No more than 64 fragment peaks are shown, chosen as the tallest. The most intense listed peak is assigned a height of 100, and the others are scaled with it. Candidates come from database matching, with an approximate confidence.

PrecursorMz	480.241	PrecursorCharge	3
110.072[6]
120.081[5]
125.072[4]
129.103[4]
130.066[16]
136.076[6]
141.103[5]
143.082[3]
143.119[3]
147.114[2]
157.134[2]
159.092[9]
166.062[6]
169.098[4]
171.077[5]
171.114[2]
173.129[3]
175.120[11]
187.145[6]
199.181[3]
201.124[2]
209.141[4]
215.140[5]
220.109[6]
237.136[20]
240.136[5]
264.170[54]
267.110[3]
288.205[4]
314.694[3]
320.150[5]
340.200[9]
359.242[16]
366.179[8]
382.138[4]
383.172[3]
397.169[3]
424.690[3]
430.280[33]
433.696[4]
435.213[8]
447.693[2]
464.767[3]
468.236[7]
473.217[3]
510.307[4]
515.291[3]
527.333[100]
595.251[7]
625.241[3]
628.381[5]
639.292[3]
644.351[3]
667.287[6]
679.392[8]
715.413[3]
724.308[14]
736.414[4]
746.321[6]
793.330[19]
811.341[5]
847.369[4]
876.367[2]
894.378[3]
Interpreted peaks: 175.120 = y1, 288.205 = y2, 359.242 = y3, 430.280 = y4, 527.333 = y5, 264.170 = y5++, 628.381 = y6, 314.694 = y6++, 715.413 = y7, 237.136 = b2, 366.179 = b3, 667.287 = b5, 724.308 = b6, 811.341 = b7, 510.307 = y5-NH3, 793.330 = b7-H2O, 397.169 = b7-H2O++, 894.378 = b8-H2O, 447.693 = b8-H2O++, 209.141 = a2, 639.292 = a5, 141.103 = internal PA-CO, 143.082 = internal AA, 169.098 = internal PA, 240.136 = internal PAA, 267.110 = internal HE, 382.138 = internal HED, 110.072 = Imm-H, 159.092 = Imm-W
ID: VHEDWGSTPAAIR (confidence 0.99)
Mods: none
Chemical formula: C63H95N19O20
Theoretical neutral mass: 1437.7001 Da
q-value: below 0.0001
Neutral mass: 1437.701 Da
Residues whose order the peaks leave open: V1-H2, D4-W5

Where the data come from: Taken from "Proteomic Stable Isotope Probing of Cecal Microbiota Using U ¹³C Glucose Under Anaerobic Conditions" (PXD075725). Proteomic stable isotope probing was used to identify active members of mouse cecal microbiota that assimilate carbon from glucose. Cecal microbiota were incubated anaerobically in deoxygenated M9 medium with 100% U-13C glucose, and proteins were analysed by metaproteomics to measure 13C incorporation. The sample: organism: mouse cecal microbiota; treatment: 100% U-13C glucose labelling; medium: deoxygenated M9 medium with 0.3 g/L sodium thioglycolate; setting: anaerobic incubation. Proteolysis: trypsin. The peptide ions were fragmented by HCD; the mass spectrometer was Orbitrap Fusion Lumos.